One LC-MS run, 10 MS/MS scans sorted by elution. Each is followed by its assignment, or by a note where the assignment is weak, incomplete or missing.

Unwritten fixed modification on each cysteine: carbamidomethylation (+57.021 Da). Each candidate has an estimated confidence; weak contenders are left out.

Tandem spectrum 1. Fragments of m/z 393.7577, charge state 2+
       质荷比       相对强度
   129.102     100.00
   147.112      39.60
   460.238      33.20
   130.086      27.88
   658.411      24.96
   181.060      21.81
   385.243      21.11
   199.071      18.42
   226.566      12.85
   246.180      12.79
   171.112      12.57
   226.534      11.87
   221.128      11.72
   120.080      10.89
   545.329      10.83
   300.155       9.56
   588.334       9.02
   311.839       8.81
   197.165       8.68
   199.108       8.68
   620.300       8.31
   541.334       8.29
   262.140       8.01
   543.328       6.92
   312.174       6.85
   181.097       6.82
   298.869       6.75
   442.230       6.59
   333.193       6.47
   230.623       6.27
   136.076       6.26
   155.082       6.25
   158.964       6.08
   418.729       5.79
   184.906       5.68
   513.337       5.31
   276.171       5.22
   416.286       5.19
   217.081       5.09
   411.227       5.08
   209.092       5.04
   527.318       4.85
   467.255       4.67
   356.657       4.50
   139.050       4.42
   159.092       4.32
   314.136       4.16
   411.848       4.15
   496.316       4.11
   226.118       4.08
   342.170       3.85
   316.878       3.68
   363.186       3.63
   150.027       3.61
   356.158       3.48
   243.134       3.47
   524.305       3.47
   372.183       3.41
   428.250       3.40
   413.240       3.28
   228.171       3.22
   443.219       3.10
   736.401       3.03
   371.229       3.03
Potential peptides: {"KLEGIVK": "probable, 95%"}
Bonds covered: 6 of 6; Protein match: GOLD domain-containing protein (FOMPIDRAFT_1160641, S8EFY7); Location: 165-171; Measured neutral mass: 785.501 Da
What each peak is:
- 129.102: y1-H2O
- 147.112: y1
- 130.086: y1-NH3
- 658.411: y6
- 385.243: parent-NH3++
- 246.180: y2
- 545.329: y5
- 300.155: internal LEG
- 541.334: b5
- 513.337: a5
- 416.286: y4
- 411.227: b4-NH3
- 527.318: y5-H2O
- 524.305: b5-NH3
- 428.250: b4
- 413.240: internal LEGI
- 228.171: y2-H2O
- 371.229: b3

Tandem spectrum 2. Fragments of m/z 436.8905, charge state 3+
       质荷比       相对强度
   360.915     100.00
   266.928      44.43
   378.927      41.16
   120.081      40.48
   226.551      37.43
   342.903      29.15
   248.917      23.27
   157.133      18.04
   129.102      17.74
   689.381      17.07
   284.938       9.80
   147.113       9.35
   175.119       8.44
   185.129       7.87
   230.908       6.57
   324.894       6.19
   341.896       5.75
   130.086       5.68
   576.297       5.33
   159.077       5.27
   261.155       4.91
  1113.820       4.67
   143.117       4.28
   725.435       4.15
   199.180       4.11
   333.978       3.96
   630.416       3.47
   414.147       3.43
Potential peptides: no peptide assigned
Measured neutral mass: 1307.650 Da

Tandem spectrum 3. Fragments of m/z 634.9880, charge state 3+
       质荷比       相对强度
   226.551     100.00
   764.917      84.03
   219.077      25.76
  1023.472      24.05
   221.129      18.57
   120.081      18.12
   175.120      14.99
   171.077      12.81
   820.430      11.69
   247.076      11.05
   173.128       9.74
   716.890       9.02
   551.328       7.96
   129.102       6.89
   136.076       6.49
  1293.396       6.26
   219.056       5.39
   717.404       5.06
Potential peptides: {"DMQPNSEVIYRPNAIR": "probable, 90%"}
Bonds covered: 4 of 15; Measured neutral mass: 1901.942 Da
What each peak is:
- 764.917: y13++
- 219.077: a2
- 175.120: y1
- 820.430: y14-NH3++
- 247.076: b2
- 551.328: y9++
- 136.076: imm. Y

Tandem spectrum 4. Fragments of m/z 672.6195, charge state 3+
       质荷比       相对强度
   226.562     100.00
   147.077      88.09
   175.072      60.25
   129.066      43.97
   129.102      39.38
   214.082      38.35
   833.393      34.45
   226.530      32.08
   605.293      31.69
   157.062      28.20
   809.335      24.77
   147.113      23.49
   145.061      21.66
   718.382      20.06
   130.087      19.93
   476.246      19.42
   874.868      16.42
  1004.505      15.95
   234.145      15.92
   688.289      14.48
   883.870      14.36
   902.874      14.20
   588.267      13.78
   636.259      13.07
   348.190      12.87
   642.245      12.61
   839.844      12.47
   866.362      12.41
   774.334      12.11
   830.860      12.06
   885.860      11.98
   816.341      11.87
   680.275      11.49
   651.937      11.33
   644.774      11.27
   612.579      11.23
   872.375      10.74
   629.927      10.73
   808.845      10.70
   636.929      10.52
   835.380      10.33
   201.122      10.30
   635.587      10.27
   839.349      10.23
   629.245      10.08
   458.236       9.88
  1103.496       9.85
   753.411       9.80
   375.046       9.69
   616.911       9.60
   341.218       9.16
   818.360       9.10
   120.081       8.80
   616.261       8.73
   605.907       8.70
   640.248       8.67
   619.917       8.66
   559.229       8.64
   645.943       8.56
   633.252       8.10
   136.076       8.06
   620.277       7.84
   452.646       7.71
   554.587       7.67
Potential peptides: none found
Measured neutral mass: 2014.837 Da

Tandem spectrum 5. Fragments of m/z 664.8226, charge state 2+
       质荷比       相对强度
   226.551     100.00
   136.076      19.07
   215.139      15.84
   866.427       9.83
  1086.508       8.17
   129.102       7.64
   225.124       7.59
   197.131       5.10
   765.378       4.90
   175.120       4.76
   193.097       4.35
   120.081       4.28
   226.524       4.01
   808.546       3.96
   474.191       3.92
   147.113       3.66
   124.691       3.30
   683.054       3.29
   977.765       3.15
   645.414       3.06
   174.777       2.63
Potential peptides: {"ELGYTEDQVFK": "probable, 90%"}
Bonds covered: 4 of 10; Measured neutral mass: 1327.631 Da
What each peak is:
- 136.076: imm. Y
- 215.139: a2
- 866.427: y7
- 1086.508: y9
- 129.102: y1-H2O
- 225.124: b2-H2O
- 765.378: y6
- 120.081: imm. F
- 147.113: y1

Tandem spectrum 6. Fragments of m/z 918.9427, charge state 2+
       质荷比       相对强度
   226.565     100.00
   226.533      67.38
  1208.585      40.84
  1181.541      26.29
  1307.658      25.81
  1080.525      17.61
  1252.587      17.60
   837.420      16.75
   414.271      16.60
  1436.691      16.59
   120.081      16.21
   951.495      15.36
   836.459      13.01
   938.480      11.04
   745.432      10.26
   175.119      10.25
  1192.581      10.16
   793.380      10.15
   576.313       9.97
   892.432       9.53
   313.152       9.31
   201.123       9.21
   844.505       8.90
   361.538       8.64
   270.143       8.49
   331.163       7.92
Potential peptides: unassigned
Measured neutral mass: 1835.871 Da
Some peaks fit a peptide that may have been co-isolated: ATGTAEVQEDFISNLSR, 2+, precursor 919.45. Ions: y1 175.119, b4 331.163, y5 576.313, y7 836.459, y8 951.495, y9 1080.525, y10 1208.585, y11 1307.658

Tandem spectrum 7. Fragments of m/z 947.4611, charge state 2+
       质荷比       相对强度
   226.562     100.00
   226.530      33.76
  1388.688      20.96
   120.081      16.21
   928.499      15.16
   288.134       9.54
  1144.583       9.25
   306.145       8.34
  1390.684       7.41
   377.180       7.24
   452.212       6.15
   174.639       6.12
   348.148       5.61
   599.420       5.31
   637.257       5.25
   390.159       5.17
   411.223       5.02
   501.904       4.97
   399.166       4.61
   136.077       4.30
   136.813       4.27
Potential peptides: {"ASFAEPFSEPVVDIEEK": "probable, 90%"}
Bonds covered: 5 of 16; Protein match: Survival protein SurE-like phosphatase/nucleotidase domain-containing protein (FOMPIDRAFT_1046173, S8EJ93); Location: 332-348; Measured neutral mass: 1892.908 Da
What each peak is:
- 1388.688: y12
- 120.081: imm. F
- 928.499: y8
- 288.134: b3-H2O
- 1144.583: y10
- 306.145: b3
- 377.180: b4
- 411.223: internal PVVD

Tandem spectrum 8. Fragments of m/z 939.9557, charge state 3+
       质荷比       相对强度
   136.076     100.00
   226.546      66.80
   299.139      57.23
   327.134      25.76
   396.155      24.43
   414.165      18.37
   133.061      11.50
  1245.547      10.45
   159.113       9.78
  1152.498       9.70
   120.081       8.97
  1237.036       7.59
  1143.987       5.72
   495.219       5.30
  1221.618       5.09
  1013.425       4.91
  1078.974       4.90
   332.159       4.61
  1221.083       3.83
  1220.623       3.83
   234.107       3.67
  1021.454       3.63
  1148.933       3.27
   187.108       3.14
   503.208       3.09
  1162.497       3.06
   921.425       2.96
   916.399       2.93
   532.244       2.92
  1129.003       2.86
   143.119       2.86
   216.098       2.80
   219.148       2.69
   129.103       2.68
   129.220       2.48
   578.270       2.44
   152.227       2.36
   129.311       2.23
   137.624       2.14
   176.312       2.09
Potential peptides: unassigned
Measured neutral mass: 2816.845 Da

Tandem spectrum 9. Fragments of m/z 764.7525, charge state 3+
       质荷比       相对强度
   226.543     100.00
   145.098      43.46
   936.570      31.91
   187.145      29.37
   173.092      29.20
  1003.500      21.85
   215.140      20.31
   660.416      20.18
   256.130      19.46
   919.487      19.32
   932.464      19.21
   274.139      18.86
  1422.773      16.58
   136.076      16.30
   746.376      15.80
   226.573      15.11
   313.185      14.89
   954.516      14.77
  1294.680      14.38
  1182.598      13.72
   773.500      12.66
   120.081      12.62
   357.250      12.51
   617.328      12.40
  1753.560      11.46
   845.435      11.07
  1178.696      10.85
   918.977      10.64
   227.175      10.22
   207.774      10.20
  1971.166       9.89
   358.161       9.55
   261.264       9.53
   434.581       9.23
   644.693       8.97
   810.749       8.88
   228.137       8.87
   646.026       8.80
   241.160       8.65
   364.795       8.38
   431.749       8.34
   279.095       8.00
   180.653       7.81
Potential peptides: unassigned
Measured neutral mass: 2291.236 Da

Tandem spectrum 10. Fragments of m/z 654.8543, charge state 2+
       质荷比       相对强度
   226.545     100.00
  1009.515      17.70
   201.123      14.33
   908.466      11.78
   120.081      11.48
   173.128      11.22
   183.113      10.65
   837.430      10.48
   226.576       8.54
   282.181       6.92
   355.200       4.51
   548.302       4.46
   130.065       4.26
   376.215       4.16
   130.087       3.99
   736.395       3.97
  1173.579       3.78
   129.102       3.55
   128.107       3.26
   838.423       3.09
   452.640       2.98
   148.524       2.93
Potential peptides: no confident match
Measured neutral mass: 1307.694 Da

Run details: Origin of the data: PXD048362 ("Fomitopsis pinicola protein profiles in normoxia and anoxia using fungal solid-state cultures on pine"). Derived from Fomitopsis pinicola. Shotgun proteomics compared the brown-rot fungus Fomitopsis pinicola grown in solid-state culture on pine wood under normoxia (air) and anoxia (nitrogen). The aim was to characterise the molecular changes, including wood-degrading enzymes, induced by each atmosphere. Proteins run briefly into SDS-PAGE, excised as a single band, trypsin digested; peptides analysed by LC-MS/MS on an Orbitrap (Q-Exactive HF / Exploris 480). Digestion protease: trypsin. Instrument used: Orbitrap Exploris 480.